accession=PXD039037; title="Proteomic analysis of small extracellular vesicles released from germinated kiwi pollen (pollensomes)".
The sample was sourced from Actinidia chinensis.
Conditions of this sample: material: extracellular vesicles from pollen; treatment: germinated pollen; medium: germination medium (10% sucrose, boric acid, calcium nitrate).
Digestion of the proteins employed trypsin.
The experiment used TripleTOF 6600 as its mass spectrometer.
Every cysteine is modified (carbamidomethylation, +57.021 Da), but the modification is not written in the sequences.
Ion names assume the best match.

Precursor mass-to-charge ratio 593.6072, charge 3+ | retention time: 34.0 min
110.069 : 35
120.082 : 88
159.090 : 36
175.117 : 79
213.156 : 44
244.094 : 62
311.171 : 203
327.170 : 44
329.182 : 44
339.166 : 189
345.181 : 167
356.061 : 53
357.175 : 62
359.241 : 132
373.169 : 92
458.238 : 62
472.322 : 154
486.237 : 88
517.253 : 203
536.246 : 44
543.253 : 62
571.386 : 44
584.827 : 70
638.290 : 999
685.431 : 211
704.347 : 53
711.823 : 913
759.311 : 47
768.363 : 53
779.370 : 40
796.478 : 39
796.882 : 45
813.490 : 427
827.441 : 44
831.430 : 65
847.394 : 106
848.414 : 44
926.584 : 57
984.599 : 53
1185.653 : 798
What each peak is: y1 175.117; y4 517.253; y7 847.394; y9^2+ 536.246; y11^2+ 638.290; y12^2+ 711.823; y13^2+ 768.363; y14^2+ 796.882; b3 244.094; b4 357.175; b4-H2O 339.166; b5-H2O 486.237; b6-H2O 543.253; a4 329.182; H immonium 110.069; F immonium 120.082
Match: EGGLFGFSHGCLPMNR, probability 0.99
Elemental formula: C77H115N23O22S2; Calculated mass: 1777.8028 Da; Mass error: -1.7 ppm; Matched intensity: 51%; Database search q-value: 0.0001; Protein's organism: Actinidia chinensis